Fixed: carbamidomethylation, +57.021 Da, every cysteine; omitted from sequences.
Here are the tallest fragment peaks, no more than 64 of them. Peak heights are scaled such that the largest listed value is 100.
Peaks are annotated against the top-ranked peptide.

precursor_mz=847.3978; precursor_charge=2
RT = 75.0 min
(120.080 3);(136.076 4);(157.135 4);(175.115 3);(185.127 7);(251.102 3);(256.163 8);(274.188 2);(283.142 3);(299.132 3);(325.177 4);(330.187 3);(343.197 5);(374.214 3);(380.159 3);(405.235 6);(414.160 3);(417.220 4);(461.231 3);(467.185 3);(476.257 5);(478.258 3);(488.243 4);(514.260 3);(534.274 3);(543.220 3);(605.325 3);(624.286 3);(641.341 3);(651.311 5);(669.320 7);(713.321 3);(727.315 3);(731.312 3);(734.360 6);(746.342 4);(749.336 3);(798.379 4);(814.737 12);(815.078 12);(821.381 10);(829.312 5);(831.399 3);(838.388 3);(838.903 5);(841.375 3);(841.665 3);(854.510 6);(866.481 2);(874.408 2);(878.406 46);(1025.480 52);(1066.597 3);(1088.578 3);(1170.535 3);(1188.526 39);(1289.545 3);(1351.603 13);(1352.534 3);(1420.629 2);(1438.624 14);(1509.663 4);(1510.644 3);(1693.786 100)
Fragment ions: 120.080 [immonium F]; 136.076 [immonium Y]; 157.135 [a2]; 185.127 [b2]; 251.102 [int. SY]; 256.163 [b3]; 274.188 [y2]; 343.197 [b4]; 405.235 [y3]; 476.257 [y4]; 488.243 [b5-H2O]; 651.311 [b6-H2O]; 669.320 [b6]; 734.360 [y6]; 746.342 [y13-H2O++]; 798.379 [b7-H2O]; 821.381 [y7]; 838.388 [precursor-H2O++]; 878.406 [y8]; 1025.480 [y9]; 1170.535 [y10-H2O]; 1188.526 [y10]; 1289.545 [b12]; 1351.603 [y11]; 1420.629 [b13]; 1438.624 [y12]; 1509.663 [y13]; 1693.786 [precursor]
Possible identities:
1. ALASYYFGSEEAMVR: 99%
Modified residues: none
Monoisotopic mass: 1692.7818 Da
Cleavages seen: 11 of 14
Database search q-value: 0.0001

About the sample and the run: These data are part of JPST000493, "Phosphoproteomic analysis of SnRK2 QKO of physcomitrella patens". Conditions of this sample: organism: Physcomitrella patens. The protease used was trypsin. Recorded on TripleTOF 5600.